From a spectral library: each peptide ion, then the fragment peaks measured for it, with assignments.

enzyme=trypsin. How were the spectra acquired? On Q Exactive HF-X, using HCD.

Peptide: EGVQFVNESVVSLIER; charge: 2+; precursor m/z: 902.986
101.0729 (I=16.1) (Imm-Q)
120.0828 (I=30.5) (Imm-F)
129.1043 (I=12.1)
143.1201 (I=22.1)
147.1149 (I=11.7)
171.1153 (I=24.6)
175.1216 (I=19.1) (y1)
187.0741 (I=19.7) (b2)
187.1106 (I=11.9) (int(SV))
217.1371 (I=11.9)
228.1376 (I=26.0) (int(VQ))
240.1377 (I=17.7)
245.1319 (I=11.4)
268.1332 (I=19.8) (b3-H2O)
285.1599 (I=20.2) (int(GVQ))
286.1425 (I=18.6) (b3)
300.1596 (I=15.8)
304.1655 (I=16.1) (y2)
358.2158 (I=37.6)
371.1976 (I=23.1)
375.2083 (I=12.6) (int(VQF))
396.1937 (I=37.7) (b4-H2O)
414.2042 (I=20.1) (b4)
417.2520 (I=16.8) (y3)
533.2805 (I=11.1) (a5)
543.2637 (I=34.2) (b5-H2O)
544.2590 (I=15.2)
561.2703 (I=19.8) (b5)
617.3715 (I=40.2) (y5)
716.4415 (I=31.5) (y6)
736.8912 (I=18.8)
751.4159 (I=12.1) (y13-H2O²⁺)
810.4277 (I=11.5)
815.5090 (I=15.7) (y7)
885.4312 (I=14.5) (b8-H2O)
1031.5878 (I=28.3) (y9)
1107.6172 (I=18.2)
1145.6320 (I=100.0) (y10)
1244.7010 (I=58.4) (y11)
1391.7743 (I=43.9) (y12)
Reliability: 0.99